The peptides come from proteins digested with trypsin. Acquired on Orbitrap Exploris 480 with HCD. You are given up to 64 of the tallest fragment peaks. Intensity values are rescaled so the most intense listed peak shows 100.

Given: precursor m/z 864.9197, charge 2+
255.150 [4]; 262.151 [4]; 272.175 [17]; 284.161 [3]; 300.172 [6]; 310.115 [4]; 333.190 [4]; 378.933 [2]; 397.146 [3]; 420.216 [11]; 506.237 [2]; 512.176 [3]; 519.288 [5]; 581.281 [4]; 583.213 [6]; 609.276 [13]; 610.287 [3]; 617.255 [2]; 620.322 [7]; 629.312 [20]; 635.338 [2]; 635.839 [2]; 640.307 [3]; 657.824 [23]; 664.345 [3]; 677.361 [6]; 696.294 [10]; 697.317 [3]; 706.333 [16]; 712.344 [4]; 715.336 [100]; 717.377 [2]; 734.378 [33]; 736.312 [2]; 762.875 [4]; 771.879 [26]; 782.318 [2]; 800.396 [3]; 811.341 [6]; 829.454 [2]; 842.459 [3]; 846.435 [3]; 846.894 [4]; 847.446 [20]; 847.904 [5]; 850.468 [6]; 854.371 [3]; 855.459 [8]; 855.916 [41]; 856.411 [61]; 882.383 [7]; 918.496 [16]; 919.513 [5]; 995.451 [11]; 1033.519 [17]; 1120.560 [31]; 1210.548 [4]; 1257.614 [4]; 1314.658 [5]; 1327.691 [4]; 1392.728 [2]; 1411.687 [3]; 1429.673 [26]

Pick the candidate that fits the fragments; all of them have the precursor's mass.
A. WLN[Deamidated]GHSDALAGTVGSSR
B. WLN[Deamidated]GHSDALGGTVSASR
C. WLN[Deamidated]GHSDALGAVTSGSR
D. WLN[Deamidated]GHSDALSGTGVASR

Which one? B, WLN[Deamidated]GHSDALGGTVSASR. Counting the matched b and y ions gives 17 for A, 22 for B, 18 for C and 18 for D.

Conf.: confident, 99%
Annotation:
262.151  y2+
272.175  a2+
300.172  b2+
310.115  int. N[Deamidated]GH
333.190  y3+
397.146  int. N[Deamidated]GHS
420.216  y4+
519.288  y5+
581.281  a5+
609.276  b5+
629.312  y13++
657.824  y14++
677.361  y7+
706.333  y15-H2O++
715.336  y15++
734.378  y8+
762.875  y16-H2O++
771.879  y16++
811.341  b7+
829.454  y9-H2O+
855.916  p-H2O++
856.411  p-NH3++
882.383  b8+
918.496  y10+
995.451  b9+
1033.519  y11+
1120.560  y12+
1210.548  b12+
1257.614  y13+
1314.658  y14+
1429.673  y15+